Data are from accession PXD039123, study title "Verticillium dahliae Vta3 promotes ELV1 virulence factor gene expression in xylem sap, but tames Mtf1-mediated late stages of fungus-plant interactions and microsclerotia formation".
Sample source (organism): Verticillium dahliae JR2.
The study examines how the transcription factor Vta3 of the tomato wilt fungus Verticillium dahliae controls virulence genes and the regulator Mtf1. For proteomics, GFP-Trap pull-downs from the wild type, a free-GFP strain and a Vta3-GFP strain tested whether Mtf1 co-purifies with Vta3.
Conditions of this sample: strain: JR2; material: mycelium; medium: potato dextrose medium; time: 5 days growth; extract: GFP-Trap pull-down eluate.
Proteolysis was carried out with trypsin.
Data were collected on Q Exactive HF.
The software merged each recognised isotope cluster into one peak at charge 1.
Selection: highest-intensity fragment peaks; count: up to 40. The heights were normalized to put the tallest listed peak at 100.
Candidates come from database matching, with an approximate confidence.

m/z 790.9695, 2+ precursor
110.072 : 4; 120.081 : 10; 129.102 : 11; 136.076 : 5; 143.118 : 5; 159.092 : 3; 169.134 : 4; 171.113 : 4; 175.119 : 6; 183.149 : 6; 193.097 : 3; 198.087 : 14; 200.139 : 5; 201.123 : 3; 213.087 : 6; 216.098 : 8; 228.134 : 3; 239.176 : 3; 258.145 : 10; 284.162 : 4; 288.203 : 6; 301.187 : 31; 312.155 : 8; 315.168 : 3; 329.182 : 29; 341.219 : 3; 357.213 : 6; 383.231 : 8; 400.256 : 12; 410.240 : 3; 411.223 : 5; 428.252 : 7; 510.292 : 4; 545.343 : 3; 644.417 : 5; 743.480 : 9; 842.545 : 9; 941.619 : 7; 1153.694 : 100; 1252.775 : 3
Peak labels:
  143.118 GL-28 internal
  171.113 GL internal
  175.119 y1
  198.087 b3-18
  201.123 TV internal
  213.087 PD internal
  216.098 b3
  258.145 SGL internal
  301.187 a4
  312.155 VPD internal
  329.182 b4
  357.213 SGLV internal
  400.256 a5
  410.240 b5-18
  411.223 VPDV internal
  428.252 b5
  510.292 PDVVV internal
  545.343 y5
  644.417 y6
  743.480 y7
  842.545 y8
  941.619 y9
  1153.694 y11
  1252.775 y12
Possible sequences: {"ASGLVPDVVVVVATVR": "confident"}
Modified residues: none
Molecular formula: C71H125N19O21
Calculated mass: 1579.9297 Da
Explained intensity: 78%
Neutral mass: 1579.924 Da
Stretches of unproven order: A1-G3, P6-D7, V12-V15